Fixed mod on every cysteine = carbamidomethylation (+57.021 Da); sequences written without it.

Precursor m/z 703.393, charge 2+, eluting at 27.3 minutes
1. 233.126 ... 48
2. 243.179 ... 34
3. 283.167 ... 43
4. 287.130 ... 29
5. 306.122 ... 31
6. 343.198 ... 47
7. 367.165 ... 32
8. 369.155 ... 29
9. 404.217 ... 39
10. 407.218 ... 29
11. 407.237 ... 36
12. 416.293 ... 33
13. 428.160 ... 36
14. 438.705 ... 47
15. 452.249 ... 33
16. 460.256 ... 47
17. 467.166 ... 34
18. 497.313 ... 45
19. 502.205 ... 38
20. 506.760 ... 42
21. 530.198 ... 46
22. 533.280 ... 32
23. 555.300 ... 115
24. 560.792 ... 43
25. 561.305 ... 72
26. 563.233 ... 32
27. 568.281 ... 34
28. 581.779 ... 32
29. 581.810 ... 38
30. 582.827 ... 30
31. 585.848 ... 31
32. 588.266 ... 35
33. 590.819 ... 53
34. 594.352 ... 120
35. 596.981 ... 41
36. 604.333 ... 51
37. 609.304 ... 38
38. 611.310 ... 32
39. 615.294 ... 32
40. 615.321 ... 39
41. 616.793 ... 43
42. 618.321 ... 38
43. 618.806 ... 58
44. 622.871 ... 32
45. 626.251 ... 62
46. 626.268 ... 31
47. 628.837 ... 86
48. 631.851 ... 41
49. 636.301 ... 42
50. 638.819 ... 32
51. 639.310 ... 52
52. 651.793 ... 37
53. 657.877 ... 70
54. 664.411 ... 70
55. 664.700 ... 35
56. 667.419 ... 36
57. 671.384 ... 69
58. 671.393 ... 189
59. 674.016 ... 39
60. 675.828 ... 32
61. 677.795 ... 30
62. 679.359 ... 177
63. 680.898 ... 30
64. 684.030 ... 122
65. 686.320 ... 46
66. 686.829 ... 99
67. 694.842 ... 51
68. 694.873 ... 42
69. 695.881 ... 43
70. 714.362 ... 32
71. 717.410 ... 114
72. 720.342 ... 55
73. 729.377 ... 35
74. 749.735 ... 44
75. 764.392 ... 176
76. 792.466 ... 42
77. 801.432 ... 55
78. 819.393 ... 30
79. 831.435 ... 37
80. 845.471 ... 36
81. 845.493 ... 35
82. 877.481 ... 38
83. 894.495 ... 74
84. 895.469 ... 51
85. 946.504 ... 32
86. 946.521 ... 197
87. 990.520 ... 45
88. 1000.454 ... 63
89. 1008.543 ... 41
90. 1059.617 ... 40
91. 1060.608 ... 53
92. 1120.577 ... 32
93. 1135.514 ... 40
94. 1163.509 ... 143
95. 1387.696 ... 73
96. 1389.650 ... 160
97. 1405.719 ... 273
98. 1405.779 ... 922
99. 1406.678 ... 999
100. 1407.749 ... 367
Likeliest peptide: AM[+15.9949]KLTQLTVADAK
Assignment confidence: 90%
Chemical formula: C60H108N16O20S
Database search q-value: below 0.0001
Protein match: Nucleoside diphosphate kinase (ndk, A0A3M7TFE8)
Location: 35-47
Species: Chryseobacterium nematophagum
Identified fragments: [(404.217, "y4+"), (452.249, "b8++"), (460.256, "b4+"), (561.305, "b5+"), (585.848, "y11-NH3++"), (594.352, "y11++"), (604.333, "y6+"), (671.393, "p-CH4SO++"), (694.873, "p-NH3++"), (717.410, "y7+"), (845.471, "y8+"), (946.521, "y9+"), (1059.617, "y10+")]
Probably mixed in: GNDGWIKNDYPK, charge 2, m/z 703.84; its peaks: b5+ 530.198, y5+ 636.301, y6+ 764.392, y7+ 877.481, y9+ 1120.577, b10+ 1163.509

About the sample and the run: The sample comes from Chryseobacterium nematophagum. The sample: material: culture supernatant (secreted proteins); genotype: wild type; time: overnight culture; extract: TCA precipitation. Proteins were subjected to digestion with trypsin. Data were collected on timsTOF HT.